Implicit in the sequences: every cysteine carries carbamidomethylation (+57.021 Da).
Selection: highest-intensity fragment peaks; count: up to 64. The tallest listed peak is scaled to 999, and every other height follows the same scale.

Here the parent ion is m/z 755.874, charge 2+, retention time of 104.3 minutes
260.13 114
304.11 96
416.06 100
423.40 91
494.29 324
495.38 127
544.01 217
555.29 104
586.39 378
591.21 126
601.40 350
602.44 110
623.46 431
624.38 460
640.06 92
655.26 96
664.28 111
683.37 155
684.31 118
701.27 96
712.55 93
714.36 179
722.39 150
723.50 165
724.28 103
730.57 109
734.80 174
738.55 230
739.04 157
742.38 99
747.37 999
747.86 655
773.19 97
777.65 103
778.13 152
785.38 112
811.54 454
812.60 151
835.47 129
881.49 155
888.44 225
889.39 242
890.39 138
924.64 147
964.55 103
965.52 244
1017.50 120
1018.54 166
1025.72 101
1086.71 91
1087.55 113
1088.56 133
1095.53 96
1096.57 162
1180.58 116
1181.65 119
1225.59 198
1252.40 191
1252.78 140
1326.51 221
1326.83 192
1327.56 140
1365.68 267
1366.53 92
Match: GQTEMELVEAYIK
Certainty: 99%
Close rivals: nothing close
Modified residues: none; Formula: C66H107N15O23S; Calculated monoisotopic mass: 1509.7385 Da; Intensity explained: 26%; Residues the ladder does not order: G1-E4, I12-K13
Peak identities:
  260.13 y2
  416.06 b4
  423.40 y3
  494.29 y4
  495.38 y4 iso1
  623.46 y5
  722.39 y6
  747.37 p-H2O++
  835.47 y7
  888.44 b8
  964.55 y8
  1017.50 b9
  1088.56 b10
  1095.53 y9

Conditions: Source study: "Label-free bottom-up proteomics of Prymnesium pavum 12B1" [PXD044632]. Source organism: Prymnesium parvum. The sample: strain: 12B1; material: lyophilized cell pellet; extract: tryptic peptides (urea/SDS lysate). Proteins were proteolysed with trypsin. The mass spectrometer used was Orbitrap Fusion, with CID as the fragmentation method. Expect fragment mass errors of up to 0.5 m/z.